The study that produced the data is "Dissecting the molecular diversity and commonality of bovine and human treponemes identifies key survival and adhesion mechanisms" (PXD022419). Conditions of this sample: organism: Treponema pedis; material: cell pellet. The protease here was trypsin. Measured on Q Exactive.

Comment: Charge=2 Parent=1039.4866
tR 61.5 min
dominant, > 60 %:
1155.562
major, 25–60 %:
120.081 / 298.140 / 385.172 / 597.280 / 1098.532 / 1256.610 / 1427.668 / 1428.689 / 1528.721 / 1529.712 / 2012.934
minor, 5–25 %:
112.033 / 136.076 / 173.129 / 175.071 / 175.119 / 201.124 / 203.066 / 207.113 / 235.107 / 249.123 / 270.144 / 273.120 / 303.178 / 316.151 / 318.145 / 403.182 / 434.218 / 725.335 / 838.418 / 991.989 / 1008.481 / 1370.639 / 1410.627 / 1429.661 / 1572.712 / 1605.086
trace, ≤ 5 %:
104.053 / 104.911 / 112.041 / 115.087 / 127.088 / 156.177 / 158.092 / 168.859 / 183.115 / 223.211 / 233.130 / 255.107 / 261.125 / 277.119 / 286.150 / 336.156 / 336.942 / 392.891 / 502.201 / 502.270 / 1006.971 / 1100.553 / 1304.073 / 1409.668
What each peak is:
imm M: 104.05
imm F: 120.08
imm Y: 136.08
y1-NH3: 158.09
internal-SL-CO: 173.13
a2: 175.07
y1: 175.12
internal-SL-H2O: 183.12
internal-SL: 201.12
b2: 203.07
internal-SF-CO: 207.11
internal-PY-CO: 233.13
internal-SF: 235.11
internal-FT: 249.12
internal-TGN-H2O: 255.11
internal-PY: 261.13
internal-TGN: 273.12
y3-NH3: 286.15
b3-H2O: 298.14
y3: 303.18
b3: 316.15
internal-GPY: 318.15
internal-SFT: 336.16
b4-H2O: 385.17
b4: 403.18
y4: 434.22
y5: 597.28
y6: 725.34
y7: 838.42
y9: 1098.53
y10: 1155.56
y11: 1256.61
y12: 1370.64
y13-H2O: 1409.67
y13-NH3: 1410.63
y13: 1427.67
y14: 1528.72
y14 M+1: 1529.71
Call: DSLSFTGNTGPYLQYMGAR - 99%
Mods: none | Formula: C91H136N24O30S | Mass error: +0.6 ppm | Explained intensity: 81% | Bond coverage: 15 of 18 | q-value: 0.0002 | From protein: Arginine--tRNA ligase (argS, S6A824) | Residues: 456-474 | Order taken from the database: D1-S2, P11-Y12, G17-A18